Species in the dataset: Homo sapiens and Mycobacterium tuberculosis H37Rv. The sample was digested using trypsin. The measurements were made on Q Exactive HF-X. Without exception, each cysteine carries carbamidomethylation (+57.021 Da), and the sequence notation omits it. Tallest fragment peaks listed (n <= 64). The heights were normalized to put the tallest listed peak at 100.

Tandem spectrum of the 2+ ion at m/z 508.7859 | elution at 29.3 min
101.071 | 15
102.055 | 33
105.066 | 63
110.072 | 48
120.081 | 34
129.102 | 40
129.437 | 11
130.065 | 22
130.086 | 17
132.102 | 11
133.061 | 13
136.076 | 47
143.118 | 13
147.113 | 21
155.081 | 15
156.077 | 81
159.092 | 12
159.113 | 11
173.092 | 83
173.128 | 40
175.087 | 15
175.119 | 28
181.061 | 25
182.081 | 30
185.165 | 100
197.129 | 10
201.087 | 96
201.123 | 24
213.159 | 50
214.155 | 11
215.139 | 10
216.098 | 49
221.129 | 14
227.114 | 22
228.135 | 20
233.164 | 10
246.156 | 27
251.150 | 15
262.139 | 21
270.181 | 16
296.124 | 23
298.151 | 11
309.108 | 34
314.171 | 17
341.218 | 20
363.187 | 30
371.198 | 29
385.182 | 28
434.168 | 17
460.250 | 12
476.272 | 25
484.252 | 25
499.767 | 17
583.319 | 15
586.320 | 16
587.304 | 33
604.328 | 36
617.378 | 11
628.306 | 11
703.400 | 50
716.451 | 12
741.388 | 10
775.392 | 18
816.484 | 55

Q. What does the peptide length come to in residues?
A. 9 residues long.

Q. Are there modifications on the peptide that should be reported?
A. No, none.

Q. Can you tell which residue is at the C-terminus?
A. That is lysine (K).

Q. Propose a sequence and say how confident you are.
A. {"AELVQITDK": "99%"}

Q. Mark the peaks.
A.
147.113,y1
262.139,y2
363.187,y3
476.272,y4
604.328,y5
703.400,y6
816.484,y7
201.087,b2
314.171,b3
129.102,y1-H2O
130.086,y1-NH3
586.320,y5-H2O
587.304,y5-NH3
173.092,a2
341.218,int LVQ
101.071,imm. Q
102.055,imm. E

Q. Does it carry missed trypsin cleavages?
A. Missed cleavages: none.